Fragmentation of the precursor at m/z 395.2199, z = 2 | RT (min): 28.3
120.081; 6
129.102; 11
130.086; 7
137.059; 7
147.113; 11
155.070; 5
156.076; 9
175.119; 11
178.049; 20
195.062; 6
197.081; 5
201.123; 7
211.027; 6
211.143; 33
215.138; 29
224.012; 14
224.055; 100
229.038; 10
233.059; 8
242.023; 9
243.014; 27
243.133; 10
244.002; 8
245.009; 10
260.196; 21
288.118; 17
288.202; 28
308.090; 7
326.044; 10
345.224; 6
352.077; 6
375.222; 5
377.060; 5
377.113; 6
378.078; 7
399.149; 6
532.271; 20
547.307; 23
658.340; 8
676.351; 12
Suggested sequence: LETADLK, probability 0.99
Theoretical neutral mass: 788.4280 Da; Backbone bonds with an ion: 5 of 6; Neutral mass: 788.425 Da; Order not fixed by the main ion series: T3-A4
Peak identities: 147.113 = y1, 260.196 = y2, 375.222 = y3, 547.307 = y5, 676.351 = y6, 243.133 = b2, 129.102 = y1-H2O, 130.086 = y1-NH3, 658.340 = y6-H2O, 215.138 = a2, 288.118 = int(TAD)

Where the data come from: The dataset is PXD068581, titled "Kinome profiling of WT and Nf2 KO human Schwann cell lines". Taxon: Homo sapiens. Sample conditions: strain: hTERT ipn02.3 2lambda Schwann cell line; material: cultured Schwann cells; genotype: NF2 knockout; clone: NF2 knockout clone 3; medium: DMEM with 10% fetal bovine serum; extract: multiplexed kinase inhibitor bead (MIB) enrichment. The protease here was trypsin. Measured on Q Exactive HF (HCD).